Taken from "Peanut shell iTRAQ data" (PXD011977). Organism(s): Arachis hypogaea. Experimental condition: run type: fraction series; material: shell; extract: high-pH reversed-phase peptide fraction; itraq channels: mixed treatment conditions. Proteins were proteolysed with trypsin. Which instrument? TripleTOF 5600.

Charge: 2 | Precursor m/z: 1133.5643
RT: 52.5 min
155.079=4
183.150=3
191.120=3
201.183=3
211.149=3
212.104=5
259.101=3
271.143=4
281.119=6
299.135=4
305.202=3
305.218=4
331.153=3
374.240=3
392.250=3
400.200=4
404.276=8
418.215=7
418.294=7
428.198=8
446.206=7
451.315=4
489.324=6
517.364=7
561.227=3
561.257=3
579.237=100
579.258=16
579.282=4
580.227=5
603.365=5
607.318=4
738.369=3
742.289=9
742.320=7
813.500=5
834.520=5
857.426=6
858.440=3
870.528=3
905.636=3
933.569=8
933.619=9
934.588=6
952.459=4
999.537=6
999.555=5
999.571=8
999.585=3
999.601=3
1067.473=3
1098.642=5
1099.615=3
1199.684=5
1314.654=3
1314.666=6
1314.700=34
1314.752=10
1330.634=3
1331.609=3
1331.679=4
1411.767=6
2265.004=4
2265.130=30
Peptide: (itraq8)-IAGGPLGEVTDPLYPGGSFD
Certainty: confident
Other candidates: none
Mass error: -14.6 ppm
Matched intensity: 46%
Cleavages seen: 12 of 19
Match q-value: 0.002
Observed mass: 2265.114 Da
Residues whose order the peaks leave open: P5-L6, P15-D20
Ion assignments: 155.079 int. GP, 212.104 int. GGP, 299.135 int. PGGS, 418.294 b1, 489.324 b2, 561.227 y6-H2O, 579.237 y6, 603.365 b4, 742.289 y7, 813.500 b6, 870.528 b7, 999.571 b8, 1067.473 y10, 1098.642 b9, 1199.684 b10, 1314.700 b11, 1411.767 b12